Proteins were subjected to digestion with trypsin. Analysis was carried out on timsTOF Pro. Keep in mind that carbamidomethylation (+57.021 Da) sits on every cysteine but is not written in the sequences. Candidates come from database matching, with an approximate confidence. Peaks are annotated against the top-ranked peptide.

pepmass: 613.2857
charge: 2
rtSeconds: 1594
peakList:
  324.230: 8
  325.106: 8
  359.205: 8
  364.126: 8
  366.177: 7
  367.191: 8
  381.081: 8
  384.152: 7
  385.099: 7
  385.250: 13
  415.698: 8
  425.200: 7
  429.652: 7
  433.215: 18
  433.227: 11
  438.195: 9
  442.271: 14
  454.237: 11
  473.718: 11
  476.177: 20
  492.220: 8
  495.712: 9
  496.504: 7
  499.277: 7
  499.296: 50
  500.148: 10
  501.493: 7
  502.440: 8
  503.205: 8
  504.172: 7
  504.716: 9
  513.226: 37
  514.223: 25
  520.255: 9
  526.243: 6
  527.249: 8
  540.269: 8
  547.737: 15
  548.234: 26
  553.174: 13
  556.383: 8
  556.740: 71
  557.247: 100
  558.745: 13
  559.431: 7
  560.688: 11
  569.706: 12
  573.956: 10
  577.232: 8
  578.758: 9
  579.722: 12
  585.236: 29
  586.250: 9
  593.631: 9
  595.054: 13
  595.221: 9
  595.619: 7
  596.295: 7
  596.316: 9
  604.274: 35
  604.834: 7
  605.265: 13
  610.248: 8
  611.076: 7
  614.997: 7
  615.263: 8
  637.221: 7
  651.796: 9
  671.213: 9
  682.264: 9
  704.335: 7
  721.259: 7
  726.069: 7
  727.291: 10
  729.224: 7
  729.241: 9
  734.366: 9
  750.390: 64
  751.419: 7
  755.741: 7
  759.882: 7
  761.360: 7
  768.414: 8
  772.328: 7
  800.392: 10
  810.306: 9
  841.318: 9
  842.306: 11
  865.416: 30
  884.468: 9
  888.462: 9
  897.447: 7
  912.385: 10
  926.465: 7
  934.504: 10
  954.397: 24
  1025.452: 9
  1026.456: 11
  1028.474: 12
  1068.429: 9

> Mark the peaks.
{"y3 +LPR": 385.250, "y4 +G": 442.271, "y5 +G": 499.296, "y7 +HN": 750.390, "y8 +D": 865.416, "y8++": 433.215, "y9 +C": 1025.452, "y9++": 513.226, "y10++ +S": 556.740, "b4": 476.177, "b6 +HN": 727.291, "b8 +GG": 841.318, "b9 +L": 954.397, "b10++ +P": 526.243, "y6-NH3": 596.316, "y7-NH3++": 367.191, "y9-NH3++": 504.716, "y10-H2O++": 547.737, "y10-NH3++": 548.234, "b5-H2O": 595.221, "p-H2O++": 604.274, "internal SCDH": 500.148}

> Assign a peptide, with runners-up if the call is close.
* LSCDHNGGLPR	0.99

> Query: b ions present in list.
b4, b6, b8, b9 and b10.

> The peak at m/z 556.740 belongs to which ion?
m/z 556.740 is labelled y10++, which refers to the last 10 residues (SCDHNGGLPR), charge 2+.

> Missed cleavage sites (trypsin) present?
The peptide contains none.

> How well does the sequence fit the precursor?
The deviation from the calculated m/z of 613.2908 is -8.2 ppm.